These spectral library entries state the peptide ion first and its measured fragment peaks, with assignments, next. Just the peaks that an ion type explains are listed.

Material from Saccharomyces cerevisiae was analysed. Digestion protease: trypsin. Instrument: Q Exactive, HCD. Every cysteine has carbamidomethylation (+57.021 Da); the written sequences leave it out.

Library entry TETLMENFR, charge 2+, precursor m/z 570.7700
ion at 84.044, 22 immonium E-H2O
ion at 86.097, 88 immonium L/I
ion at 87.055, 3 immonium N
ion at 102.055, 14 immonium E
ion at 104.053, 8 immonium M
ion at 120.081, 34 immonium F
ion at 175.118, 23 y1
ion at 187.143, 41 internal TL-CO
ion at 203.102, 100 a2
ion at 213.086, 19 b2-H2O
ion at 215.138, 25 internal TL
ion at 231.095, 80 b2
ion at 261.091, 3 internal ME
ion at 314.135, 24 b3-H2O
ion at 322.188, 4 y2
ion at 332.144, 22 b3
ion at 419.200, 8 y3-NH3
ion at 427.218, 4 b4-H2O
ion at 436.228, 20 y3
ion at 565.271, 43 y4
ion at 696.308, 83 y5
ion at 809.399, 37 y6
ion at 892.435, 4 y7-H2O
ion at 910.434, 69 y7
Certainty: 0.99